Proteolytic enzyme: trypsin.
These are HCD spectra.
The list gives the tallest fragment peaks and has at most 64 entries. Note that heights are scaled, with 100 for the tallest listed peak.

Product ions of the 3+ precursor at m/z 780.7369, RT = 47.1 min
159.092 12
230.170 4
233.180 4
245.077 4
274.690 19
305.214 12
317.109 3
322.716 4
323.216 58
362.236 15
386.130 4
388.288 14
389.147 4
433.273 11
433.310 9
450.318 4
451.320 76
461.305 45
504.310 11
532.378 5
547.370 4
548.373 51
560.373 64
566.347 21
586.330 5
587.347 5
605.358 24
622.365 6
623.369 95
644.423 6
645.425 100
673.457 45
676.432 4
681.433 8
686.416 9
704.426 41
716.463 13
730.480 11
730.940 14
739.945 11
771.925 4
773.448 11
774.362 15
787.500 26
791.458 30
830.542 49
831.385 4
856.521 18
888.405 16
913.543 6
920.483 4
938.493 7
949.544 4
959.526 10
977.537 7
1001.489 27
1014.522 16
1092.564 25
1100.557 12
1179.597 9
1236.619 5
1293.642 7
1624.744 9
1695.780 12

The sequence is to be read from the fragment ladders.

Neutral mass 2339.189 Da (precursor m/z 780.7369, 3+).

For the y series, read from the C-terminus and start from water plus a proton (19.018):
y1 451.320: +432.302 = K(+304.21)
y2 548.373: +97.053 = P
y3 645.425: +97.052 = P
y4 716.463: +71.038 = A
Last y ion to MH+: 1623.73 = an unresolved gap

Beginning at a proton (1.007), read the b ions from the N-terminus:
b1 433.273: +432.266 = Q with the terminal +304.21
b2 504.310: +71.037 = A
b3 605.358: +101.048 = T
b4 704.426: +99.068 = V
b5 791.458: +87.032 = S
b6 977.537: +186.079 = W
b7 1092.564: +115.027 = D
b8 1179.597: +87.033 = S
b9 1236.619: +57.022 = G
b10 1293.642: +57.023 = G
b(n) 1624.744: +331.102 = an unresolved gap
b(n) 1695.780: +71.036 = A
Between the last b ion and the whole peptide (MH+ - H2O): 626.41 = an unresolved gap

These steps get as far as [+304.2071]-QATVSWDSGG<gap 331.102>APPK[+304.2071], leaving the gaps open.

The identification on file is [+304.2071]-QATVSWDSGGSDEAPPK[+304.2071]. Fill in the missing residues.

331.102 = SDE (calculated 331.102)
The whole peptide comes to 2339.189 Da, against 2339.189 measured.

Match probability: 99%
Annotation: 159.092: Imm-W | 245.077: internal DE | 274.690: y2^2 | 305.214: whole tag | 317.109: internal DSGG | 323.216: y3^2 | 389.147: internal SWD | 433.273: b1 | 433.310: y1-H2O | 451.320: y1 | 504.310: b2 | 548.373: y2 | 587.347: b3-H2O | 605.358: b3 | 645.425: y3 | 676.432: a4 | 686.416: b4-H2O | 704.426: b4 | 716.463: y4 | 773.448: b5-H2O | 791.458: b5 | 949.544: a6 | 959.526: b6-H2O | 977.537: b6 | 1092.564: b7 | 1179.597: b8 | 1236.619: b9 | 1293.642: b10 | 1624.744: b13 | 1695.780: b14